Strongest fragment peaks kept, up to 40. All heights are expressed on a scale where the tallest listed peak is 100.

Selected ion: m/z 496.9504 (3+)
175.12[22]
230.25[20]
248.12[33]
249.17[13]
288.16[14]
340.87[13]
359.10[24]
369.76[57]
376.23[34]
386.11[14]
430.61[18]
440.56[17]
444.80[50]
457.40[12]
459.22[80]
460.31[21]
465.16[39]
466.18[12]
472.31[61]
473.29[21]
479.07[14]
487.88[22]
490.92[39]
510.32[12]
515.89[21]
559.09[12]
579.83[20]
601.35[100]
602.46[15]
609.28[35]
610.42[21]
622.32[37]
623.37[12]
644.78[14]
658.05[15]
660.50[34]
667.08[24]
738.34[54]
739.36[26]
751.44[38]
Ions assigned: y1 at 175.12 | b2^2 at 230.25 | y2 at 288.16 | y3 at 359.10 | y6^2 at 369.76 | b4^2 at 376.23 | b5^2 at 444.80 | b2 at 459.22 | b2+i at 460.31 | y4 at 472.31 | y4+i at 473.29 | prec-H2O^3 at 490.92 | y8^2 at 515.89 | y5 or b8^2 at 601.35 | b3 at 622.32 | b3+i at 623.37 | b9^2 at 658.05 | y6 at 738.34 | y6+i at 739.36 | b4 at 751.44
Peptide: TK[TMT6plex]YEHELALR, probability 0.99
PTMs: a TMT 6/10/11-plex tag on K2
Elemental formula: C64[13C]4H110N17[15N]O19
Calculated monoisotopic mass: 1487.8299 Da
Mass error: -0.4 ppm
Explained intensity: 65%
Backbone bonds with an ion: 8 of 9
Protein match: Keratin, type I cytoskeletal 16 (KRT16, P08779)
Residues: 204-213
Precursor neutral mass: 1487.829 Da

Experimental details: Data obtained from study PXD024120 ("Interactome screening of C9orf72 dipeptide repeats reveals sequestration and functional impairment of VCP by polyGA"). The analysed material came from Homo sapiens. Sample details: strain: HEK293T; material: cells; extract: streptavidin pull-down of biotinylated proteins; mixed conditions: BioID2 alone, BioID2-polyGP, -polyGA, -polyPA, -polyGR, -polyPR, pools. Digestion was done with trypsin. Note that the data were acquired on Orbitrap Fusion Lumos with CID fragmentation. Expect fragment mass errors of up to 0.5 m/z.